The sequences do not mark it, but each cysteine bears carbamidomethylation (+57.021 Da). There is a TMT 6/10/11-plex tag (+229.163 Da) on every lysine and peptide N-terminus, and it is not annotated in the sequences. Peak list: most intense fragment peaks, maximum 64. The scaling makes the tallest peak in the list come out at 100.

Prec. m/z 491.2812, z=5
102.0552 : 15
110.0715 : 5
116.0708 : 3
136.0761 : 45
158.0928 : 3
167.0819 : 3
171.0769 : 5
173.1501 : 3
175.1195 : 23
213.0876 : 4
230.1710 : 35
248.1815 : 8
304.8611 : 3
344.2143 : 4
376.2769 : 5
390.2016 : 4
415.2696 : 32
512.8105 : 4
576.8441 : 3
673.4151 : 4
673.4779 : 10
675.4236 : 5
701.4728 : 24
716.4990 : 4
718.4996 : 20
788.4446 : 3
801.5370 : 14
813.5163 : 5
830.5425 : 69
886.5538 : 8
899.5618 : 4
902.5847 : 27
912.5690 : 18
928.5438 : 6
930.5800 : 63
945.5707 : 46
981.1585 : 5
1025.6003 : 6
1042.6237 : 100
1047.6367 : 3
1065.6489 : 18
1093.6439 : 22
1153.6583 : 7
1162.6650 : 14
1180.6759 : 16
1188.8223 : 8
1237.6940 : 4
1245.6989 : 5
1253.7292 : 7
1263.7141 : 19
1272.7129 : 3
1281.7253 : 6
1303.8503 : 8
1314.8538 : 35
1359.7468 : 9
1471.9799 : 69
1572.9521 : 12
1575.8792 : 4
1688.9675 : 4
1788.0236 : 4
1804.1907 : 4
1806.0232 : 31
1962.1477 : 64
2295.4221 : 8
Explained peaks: 175.1195 y1, 716.4990 y4, 830.5425 y5, 945.5707 y6, 1042.6237 y7, 1272.7129 y9, 1359.7468 y10, 344.2143 b1, 701.4728 b2, 415.2696 b3++, 930.5800 b4, 1093.6439 b5, 1180.6759 b6, 1281.7253 b7, 158.0928 y1-NH3, 813.5163 y5-NH3, 928.5438 y6-NH3, 1025.6003 y7-NH3, 1153.6583 y8-H2O, 912.5690 b4-H2O, 1162.6650 b6-H2O, 1263.7141 b7-H2O, 673.4779 a2, 801.5370 a3, 902.5847 a4, 1065.6489 a5, 1253.7292 a7, 213.0876 internal PN[+0.9840], 102.0552 immonium E, 136.0761 immonium Y, 230.1710 whole tag
Candidate peptides:
1. NKQTYSTEPN[+0.9840]NLKAR | 99%
Mods: deamidation on N10
Calculated monoisotopic mass: 2451.3690 Da
Precursor error: +0.2 ppm
Explained intensity: 65%
Backbone bonds with an ion: 12 of 14
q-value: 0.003
Species: Homo sapiens

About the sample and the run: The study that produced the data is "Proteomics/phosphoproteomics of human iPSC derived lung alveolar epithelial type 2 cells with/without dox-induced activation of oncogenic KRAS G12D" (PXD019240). Species of origin: Homo sapiens. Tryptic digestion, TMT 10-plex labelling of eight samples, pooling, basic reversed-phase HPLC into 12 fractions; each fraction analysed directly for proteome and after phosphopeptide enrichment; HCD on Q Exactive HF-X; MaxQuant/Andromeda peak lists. The sample: strain: iPSC line with NKX2-1 GFP and SFTPC tdTomato reporters; material: iPSC-derived alveolar epithelial type 2 cells; genotype: doxycycline-inducible KRAS G12D in AAVS1; extract: whole proteome; tmt mix: doxycycline vs vehicle. Enzyme: trypsin. Acquired on Q Exactive HF-X. The software merged each recognised isotope cluster into one peak at charge 1.